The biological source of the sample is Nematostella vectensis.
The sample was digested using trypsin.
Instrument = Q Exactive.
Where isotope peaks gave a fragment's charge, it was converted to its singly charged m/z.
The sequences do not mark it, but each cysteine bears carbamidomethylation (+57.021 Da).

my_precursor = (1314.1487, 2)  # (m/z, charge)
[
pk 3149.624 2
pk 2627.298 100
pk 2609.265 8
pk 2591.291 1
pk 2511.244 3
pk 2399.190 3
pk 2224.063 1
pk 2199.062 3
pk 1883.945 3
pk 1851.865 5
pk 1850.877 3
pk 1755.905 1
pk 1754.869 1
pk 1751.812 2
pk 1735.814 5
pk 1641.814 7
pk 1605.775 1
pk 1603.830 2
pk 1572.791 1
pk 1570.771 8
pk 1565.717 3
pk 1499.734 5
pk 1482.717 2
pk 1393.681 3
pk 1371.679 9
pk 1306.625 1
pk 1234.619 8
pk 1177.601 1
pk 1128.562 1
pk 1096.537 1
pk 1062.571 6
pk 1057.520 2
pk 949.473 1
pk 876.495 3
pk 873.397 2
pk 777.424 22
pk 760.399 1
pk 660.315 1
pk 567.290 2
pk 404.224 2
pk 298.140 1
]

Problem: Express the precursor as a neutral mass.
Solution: 2626.283 Da, obtained as 2 × (m/z − 1.00728).

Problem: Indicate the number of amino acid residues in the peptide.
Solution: The peptide has 22 residues.

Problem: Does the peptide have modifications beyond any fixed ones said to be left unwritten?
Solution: No modifications to list.

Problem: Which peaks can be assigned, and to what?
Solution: b(3)-H2O at 298.140, y(3) at 404.224, y(4) at 567.290, y(6)-NH3 at 760.399, y(6) at 777.424, b(7) at 873.397, y(7) at 876.495, b(9) at 1057.520, y(8) at 1062.571, b(10) at 1128.562, y(9) at 1177.601, y(10) at 1234.619, y(11) at 1371.679, b(12) at 1393.681, y(12)-NH3 at 1482.717, y(12) at 1499.734, b(14) at 1565.717, y(13) at 1570.771, y(14) at 1641.814, b(15) at 1751.812, y(15) at 1754.869, b(16) at 1850.877, b(16) 13C at 1851.865, y(16) at 1883.945, y(18) at 2199.062, b(19) at 2224.063, y(20) at 2399.190, p at 2627.298

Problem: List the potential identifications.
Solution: VESLWEELAAQHGDWVPLYTQR 0.99

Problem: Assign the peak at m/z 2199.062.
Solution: m/z 2199.062 = y(18); the last 18 residues (WEELAAQHGDWVPLYTQR), charge 1+.

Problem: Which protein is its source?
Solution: Uncharacterized protein (NEMVEDRAFT_v1g210948, A7SEB7), residues 84 to 105.

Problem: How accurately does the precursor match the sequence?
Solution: The theoretical value, m/z 1314.1481, yields a relative error of +0.5 ppm.

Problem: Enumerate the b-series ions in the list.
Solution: b7, b9, b10, b12, b14, b15, b16 and b19.